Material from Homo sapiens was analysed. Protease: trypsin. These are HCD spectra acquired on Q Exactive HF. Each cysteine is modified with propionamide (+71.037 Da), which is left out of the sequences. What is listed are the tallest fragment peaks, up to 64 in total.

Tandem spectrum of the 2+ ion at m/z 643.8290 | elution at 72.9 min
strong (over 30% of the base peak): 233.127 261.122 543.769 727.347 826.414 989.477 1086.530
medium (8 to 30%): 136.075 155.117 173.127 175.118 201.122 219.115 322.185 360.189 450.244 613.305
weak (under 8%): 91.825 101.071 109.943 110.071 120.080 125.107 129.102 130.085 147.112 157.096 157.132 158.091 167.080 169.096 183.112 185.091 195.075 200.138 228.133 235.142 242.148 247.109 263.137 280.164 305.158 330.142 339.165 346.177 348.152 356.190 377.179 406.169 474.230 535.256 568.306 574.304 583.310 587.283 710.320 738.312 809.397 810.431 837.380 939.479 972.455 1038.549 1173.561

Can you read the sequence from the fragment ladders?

The precursor at m/z 643.8290, charge 2+, has a neutral mass of 1285.643 Da.

y fragments, read from the C-terminus, starting with one water and one proton (19.018):
y1 175.118: +156.100 = R
y2 322.185: +147.067 = F
y3 450.244: +128.059 = Q
y4 613.305: +163.061 = Y
y5 727.347: +114.042 = N
y6 826.414: +99.067 = V
y7 989.477: +163.063 = Y
y8 1086.530: +97.053 = P
y9 1173.561: +87.031 = S
Last y -> MH+ (whole peptide): 113.09 = L/I

Matched to LSPYVNYQFR, 1285.646 Da calc. Caveat: nothing in these steps tells L from I.

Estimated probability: 99%
Labelled peaks:
y6 826.414
internal PY-CO 233.127
y5 727.347
internal PY 261.122
y7 989.477
y8++ 543.769
y8 1086.530
imm(Y) 136.075
a2 173.127
y4 613.305
b2 201.122
y1 175.118
internal PYV 360.189
y3 450.244
y2 322.185
internal YV-CO 235.142
imm(F) 120.080
internal SPY 348.152
y5-NH3 710.320
internal SP-CO 157.096
internal SP 185.091
imm(Q) 101.071
y6-NH3 809.397
internal PYVN 474.230
y8-NH3++ 535.256
internal SP-H2O 167.080
y2-NH3 305.158
internal YV 263.137
internal YVN 377.179
internal SPY-H2O 330.142
y1-NH3 158.091
b3-H2O 280.164
y9 1173.561
y7-NH3 972.455
y9++ 587.283
internal NYQ 406.169
b2-H2O 183.112